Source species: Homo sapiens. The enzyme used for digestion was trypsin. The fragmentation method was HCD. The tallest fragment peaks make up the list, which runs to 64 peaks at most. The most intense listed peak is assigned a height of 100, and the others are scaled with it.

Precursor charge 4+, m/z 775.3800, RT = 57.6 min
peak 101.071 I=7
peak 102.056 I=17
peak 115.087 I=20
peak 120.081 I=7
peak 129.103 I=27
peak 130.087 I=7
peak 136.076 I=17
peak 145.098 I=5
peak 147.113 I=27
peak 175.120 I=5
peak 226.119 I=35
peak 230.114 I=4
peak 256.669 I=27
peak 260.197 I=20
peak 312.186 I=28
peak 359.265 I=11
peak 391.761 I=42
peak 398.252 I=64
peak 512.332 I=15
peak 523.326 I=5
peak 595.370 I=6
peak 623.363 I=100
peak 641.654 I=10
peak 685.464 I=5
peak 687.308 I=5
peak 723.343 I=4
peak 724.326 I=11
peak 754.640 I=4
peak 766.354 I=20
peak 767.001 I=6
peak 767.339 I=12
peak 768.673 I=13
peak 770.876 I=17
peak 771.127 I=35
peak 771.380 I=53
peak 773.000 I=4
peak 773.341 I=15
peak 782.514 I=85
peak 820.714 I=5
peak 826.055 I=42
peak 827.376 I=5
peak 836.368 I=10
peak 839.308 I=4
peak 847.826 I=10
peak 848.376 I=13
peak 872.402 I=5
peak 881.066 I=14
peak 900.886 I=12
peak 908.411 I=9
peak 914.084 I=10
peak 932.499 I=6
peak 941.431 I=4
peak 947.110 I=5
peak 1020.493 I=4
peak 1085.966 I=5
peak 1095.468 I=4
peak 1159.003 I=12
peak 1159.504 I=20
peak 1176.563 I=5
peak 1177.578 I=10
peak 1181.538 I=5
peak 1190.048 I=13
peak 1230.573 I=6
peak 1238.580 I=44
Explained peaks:
147.113 → y1
260.197 → y2
359.265 → y3
685.464 → y6
782.514 → y7
391.761 → y7++
641.654 → y17+++
1190.048 → y21++
1238.580 → y22++
826.055 → y22+++
398.252 → b3
623.363 → b5
312.186 → b5++
932.499 → b8
1176.563 → b10
908.411 → b16++
687.308 → b18+++
1159.003 → b20++
773.000 → b20+++
881.066 → b23+++
914.084 → b24+++
947.110 → b25+++
129.103 → y1-H2O
130.087 → y1-NH3
1181.538 → y21-NH3++
1085.966 → b19-H2O++
595.370 → a5
770.876 → precursor-H2O++++
771.127 → precursor-NH3++++
226.119 → int QP
523.326 → int PQVVV
101.071 → imm. Q
102.056 → imm. E
771.380 → precursor-NH3++++ isotope
1159.504 → b20++ isotope
Call: RIQPQPPDEDGDHSDKEDEQPQVVVLK
ID confidence: 99%
PTMs: none
Precursor error: -1.4 ppm
Cleavages seen: 13 of 26
Species: Homo sapiens
Neutral mass: 3097.491 Da
Stretches of unproven order: R1-Q3, P4-Q5, P7-D8, E9-D10, G11-K16, E17-D18, E19-Q20, Q22-V23